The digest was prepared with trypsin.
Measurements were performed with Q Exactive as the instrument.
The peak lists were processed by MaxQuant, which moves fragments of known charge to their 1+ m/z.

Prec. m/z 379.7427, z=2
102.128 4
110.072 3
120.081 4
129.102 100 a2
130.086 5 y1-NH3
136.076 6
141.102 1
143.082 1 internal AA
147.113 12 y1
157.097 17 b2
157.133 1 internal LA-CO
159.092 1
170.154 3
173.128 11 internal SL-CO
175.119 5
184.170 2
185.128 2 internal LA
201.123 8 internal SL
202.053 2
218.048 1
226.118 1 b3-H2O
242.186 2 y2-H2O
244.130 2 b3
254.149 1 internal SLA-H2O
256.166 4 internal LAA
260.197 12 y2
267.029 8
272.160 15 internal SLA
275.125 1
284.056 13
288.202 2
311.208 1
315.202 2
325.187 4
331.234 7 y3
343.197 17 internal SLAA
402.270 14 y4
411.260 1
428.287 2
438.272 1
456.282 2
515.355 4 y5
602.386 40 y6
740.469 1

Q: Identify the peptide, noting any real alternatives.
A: GVSLAALK, 0.99